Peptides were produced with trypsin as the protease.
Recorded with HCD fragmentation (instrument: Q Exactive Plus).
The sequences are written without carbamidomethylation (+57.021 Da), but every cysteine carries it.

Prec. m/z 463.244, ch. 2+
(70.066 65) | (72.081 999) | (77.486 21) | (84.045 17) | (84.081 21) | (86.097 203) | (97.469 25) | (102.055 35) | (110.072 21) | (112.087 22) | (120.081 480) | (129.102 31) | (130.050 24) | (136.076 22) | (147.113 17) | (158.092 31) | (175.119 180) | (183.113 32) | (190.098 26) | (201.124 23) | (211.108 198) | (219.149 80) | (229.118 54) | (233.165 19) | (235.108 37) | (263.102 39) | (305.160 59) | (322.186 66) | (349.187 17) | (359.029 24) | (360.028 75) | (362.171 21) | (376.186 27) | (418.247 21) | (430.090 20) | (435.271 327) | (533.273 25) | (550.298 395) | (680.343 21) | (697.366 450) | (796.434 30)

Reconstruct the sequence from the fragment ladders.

The 2+ precursor at m/z 463.244 corresponds to a neutral mass of 924.473 Da.

y ions, from the C-terminus, starting at water plus a proton (19.018):
y1 175.119: +156.101 = R
y2 322.186: +147.067 = F
y3 435.271: +113.085 = L/I
y4 550.298: +115.027 = D
y5 697.366: +147.068 = F
y6 796.434: +99.068 = V
Subtract the last y ion from the whole peptide (MH+): 129.05 = tentatively E

The b series goes from the N-terminus, and its starting value is a proton (1.007):
b1 130.050: +129.043 = tentatively E
b2 229.118: +99.068 = V
b3 376.186: +147.068 = F

From these steps alone: [gap 129.043]VFDLFR. I and L are not distinguished.

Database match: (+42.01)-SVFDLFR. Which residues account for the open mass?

129.043 Da is (+42.01)-S, whose residues add up to 129.043.
Peptide mass: 924.471 Da (calculated).

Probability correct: 0.99
Annotated peaks:
175.119	y1
322.186	y2
435.271	y3
550.298	y4
697.366	y5
349.187	y5++
796.434	y6
130.050	b1
229.118	b2
376.186	b3
158.092	y1-NH3
305.160	y2-NH3
418.247	y3-NH3
533.273	y4-NH3
680.343	y5-NH3
211.108	b2-H2O
102.055	a1
201.124	a2
235.108	internal FD-CO
263.102	internal FD
362.171	internal VFD
72.081	Imm-V
86.097	Imm-L/I
112.087	Imm-R-NH3
120.081	Imm-F